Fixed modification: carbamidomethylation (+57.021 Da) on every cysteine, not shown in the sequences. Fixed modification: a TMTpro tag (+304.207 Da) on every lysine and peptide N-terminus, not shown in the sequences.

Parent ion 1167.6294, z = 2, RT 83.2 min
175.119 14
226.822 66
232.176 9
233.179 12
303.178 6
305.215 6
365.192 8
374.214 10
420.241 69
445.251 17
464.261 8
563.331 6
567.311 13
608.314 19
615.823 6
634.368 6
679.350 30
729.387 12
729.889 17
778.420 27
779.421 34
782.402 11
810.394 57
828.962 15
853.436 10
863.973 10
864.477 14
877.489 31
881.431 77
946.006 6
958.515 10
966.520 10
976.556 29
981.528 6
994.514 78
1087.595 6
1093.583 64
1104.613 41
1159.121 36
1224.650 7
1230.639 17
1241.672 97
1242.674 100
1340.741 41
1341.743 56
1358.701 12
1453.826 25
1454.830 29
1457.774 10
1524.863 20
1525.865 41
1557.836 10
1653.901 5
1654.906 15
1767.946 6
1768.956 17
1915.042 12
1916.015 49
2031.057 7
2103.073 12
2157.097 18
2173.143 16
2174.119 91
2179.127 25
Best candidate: DFNEALVHQVVVAYAAGAR
Posterior probability: 99%
Modifications: only the fixed ones
Calculated mass: 2333.2453 Da
Mass error: -0.4 ppm
Matched intensity: 70%
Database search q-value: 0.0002
Order not fixed by the main ion series: G17-A18
Ions assigned: {"y1": 175.119, "y3": 303.178, "cleaved tag": 305.215, "internal VHQ": 365.192, "y4": 374.214, "b1": 420.241, "y5": 445.251, "internal VHQV": 464.261, "b2": 567.311, "y6": 608.314, "y7": 679.350, "b10++": 729.387, "b10++ iso1": 729.889, "y8": 778.420, "a4": 782.402, "b4": 810.394, "a5": 853.436, "b13++": 863.973, "b13++ iso1": 864.477, "y9": 877.489, "b5": 881.431, "a6": 966.520, "y10": 976.556, "b6": 994.514, "y11-NH3": 1087.595, "b7": 1093.583, "y11": 1104.613, "parent-NH3++": 1159.121, "y12-NH3": 1224.650, "b8": 1230.639, "y12": 1241.672, "y12 iso1": 1242.674, "y13": 1340.741, "y13 iso1": 1341.743, "b9": 1358.701, "y14": 1453.826, "y14 iso1": 1454.830, "b10": 1457.774, "y15": 1524.863, "y16": 1653.901, "y17": 1767.946}

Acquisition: Proteolysis was carried out with trypsin. Spectra were acquired on Orbitrap Fusion Lumos.